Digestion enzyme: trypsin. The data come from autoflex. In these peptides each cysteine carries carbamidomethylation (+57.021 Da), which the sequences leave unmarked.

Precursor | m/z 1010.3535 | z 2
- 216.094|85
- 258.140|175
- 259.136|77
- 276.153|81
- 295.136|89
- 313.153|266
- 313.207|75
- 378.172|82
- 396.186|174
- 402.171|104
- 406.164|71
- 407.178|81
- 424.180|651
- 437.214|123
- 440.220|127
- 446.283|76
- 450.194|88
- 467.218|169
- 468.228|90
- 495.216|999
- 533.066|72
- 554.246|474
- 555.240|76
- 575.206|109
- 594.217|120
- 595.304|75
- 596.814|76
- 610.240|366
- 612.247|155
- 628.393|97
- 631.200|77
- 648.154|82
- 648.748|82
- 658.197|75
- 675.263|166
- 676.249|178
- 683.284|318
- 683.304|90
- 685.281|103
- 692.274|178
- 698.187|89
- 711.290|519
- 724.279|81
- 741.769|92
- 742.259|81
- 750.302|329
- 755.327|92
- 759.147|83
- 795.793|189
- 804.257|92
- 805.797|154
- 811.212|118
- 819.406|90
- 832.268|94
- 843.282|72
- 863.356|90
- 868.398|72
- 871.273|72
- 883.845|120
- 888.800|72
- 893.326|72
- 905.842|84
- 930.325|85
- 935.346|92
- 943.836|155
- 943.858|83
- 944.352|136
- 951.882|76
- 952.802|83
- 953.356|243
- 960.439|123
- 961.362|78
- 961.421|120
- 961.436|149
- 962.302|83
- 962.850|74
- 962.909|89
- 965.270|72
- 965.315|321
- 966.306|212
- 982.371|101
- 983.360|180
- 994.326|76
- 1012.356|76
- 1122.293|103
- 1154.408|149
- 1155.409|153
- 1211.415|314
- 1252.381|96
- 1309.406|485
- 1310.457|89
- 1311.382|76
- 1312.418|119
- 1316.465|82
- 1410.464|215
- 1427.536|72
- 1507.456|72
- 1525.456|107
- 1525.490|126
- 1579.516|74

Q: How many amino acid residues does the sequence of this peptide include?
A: A total of 18 residues.

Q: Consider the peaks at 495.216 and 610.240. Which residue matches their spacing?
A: The gap equals 115.024 and corresponds to aspartate (D), which has a residue mass of 115.027.

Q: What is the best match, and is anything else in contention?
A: [Gln->pyro-Glu]-QPSQADTGGDDS[Phospho]DEDYEK (99%)

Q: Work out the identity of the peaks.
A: [(216.094, "internal SQ"), (258.140, "y2-H2O+"), (276.153, "y2+"), (396.186, "a4+"), (406.164, "b4-H2O+"), (424.180, "b4+"), (495.216, "b5+"), (554.246, "y4+"), (610.240, "b6+"), (683.284, "y5+"), (711.290, "b7+"), (750.302, "b8-H2O+"), (905.842, "y17-H3PO4++"), (961.362, "prec-H3PO4++"), (965.315, "y7+"), (982.371, "y8-H3PO4+"), (1154.408, "y10-H3PO4+"), (1155.409, "y10-H3PO4+ M+1"), (1211.415, "y11-H3PO4+"), (1252.381, "y10+"), (1309.406, "y11+"), (1410.464, "y12+"), (1507.456, "y13-H2O+"), (1525.490, "y13+")]

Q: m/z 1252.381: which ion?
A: Ion: y10+. m/z: 1252.381. Corresponds to the last 10 residues (GDDSDEDYEK), charge 1+.

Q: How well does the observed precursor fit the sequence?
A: The m/z should be 1010.3524 in theory, so the error is +1.1 ppm.

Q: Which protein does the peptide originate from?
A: SH3 domain-binding protein 2 (SH3BP2, P78314), residues 433 to 450.

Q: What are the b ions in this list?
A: b4, b5, b6 and b7.